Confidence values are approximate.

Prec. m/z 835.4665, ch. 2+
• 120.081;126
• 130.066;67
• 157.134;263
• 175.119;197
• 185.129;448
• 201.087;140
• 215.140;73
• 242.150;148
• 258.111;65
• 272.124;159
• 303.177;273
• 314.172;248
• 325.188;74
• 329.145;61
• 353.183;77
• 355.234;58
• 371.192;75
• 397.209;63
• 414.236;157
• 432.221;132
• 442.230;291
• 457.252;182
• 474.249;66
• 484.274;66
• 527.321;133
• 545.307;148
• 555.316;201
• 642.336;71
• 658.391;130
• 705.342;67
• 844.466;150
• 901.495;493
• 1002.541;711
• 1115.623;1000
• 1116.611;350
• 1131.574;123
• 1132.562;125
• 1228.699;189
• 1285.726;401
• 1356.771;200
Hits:
  LAEAGILTGWIIEQR: 99%
Modified residues: none
Formula: C76H124N20O22
Calculated mass: 1668.9199 Da
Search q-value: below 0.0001
Source protein: Formyl transferase N-terminal domain-containing protein (Pden_0090, A1AY63)
Precursor neutral mass: 1668.918 Da
Residues the ladder does not order: L1-A2
Ion assignments:
• 120.081;126 "?"
• 130.066;67 "?"
• 157.134;263 "a2"
• 175.119;197 "y1"
• 185.129;448 "b2"
• 201.087;140 "AE internal"
• 215.140;73 "LT internal"
• 242.150;148 "AGI internal"
• 258.111;65 "EQ internal"
• 272.124;159 "AEA internal"
• 303.177;273 "y2"
• 314.172;248 "b3"
• 325.188;74 "?"
• 329.145;61 "AEAG internal"
• 353.183;77 "IEQ-18 internal"
• 355.234;58 "AGIL internal"
• 371.192;75 "IEQ internal"
• 397.209;63 "?"
• 414.236;157 "a5"
• 432.221;132 "y3"
• 442.230;291 "b5"
• 457.252;182 "?"
• 474.249;66 "?"
• 484.274;66 "IIEQ internal"
• 527.321;133 "a6"
• 545.307;148 "y4"
• 555.316;201 "b6"
• 642.336;71 "?"
• 658.391;130 "y5"
• 705.342;67 "?"
• 844.466;150 "y6"
• 901.495;493 "y7"
• 1002.541;711 "y8"
• 1115.623;1000 "y9"
• 1116.611;350 "?"
• 1131.574;123 "?"
• 1132.562;125 "?"
• 1228.699;189 "y10"
• 1285.726;401 "y11"
• 1356.771;200 "y12"

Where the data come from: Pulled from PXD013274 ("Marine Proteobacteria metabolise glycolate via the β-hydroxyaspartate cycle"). Biological source: Paracoccus denitrificans PD1222. The digest was prepared with trypsin. The measurements were made on Q Exactive.